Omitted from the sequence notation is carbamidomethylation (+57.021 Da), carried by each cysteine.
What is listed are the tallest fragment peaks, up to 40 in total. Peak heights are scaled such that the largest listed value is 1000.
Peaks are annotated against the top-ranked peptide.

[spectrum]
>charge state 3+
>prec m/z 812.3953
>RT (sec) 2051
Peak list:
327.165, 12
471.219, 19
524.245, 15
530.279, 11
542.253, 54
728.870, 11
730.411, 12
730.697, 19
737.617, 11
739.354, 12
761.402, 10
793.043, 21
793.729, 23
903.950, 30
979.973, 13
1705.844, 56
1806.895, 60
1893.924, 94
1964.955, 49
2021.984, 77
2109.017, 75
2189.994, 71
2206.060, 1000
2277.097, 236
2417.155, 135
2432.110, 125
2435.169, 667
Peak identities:
327.165  b4
471.219  b6
524.245  b7-H2O
530.279  y9++
542.253  b7
903.950  y16++
1705.844  y15
1806.895  y16
1893.924  y17
1964.955  y18
2021.984  y19
2109.017  y20
2206.060  y21
2277.097  y22
2435.169  precursor
Candidate sequences: {"GTAPSGASTGEFEALELRDGDKAR": "90%"}
Formula: C101H163N31O39; Monoisotopic mass: 2434.1724 Da; Explained intensity: 84%; Bonds covered: 9 of 23; Neutral mass: 2434.164 Da

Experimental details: The digesting enzyme was trypsin.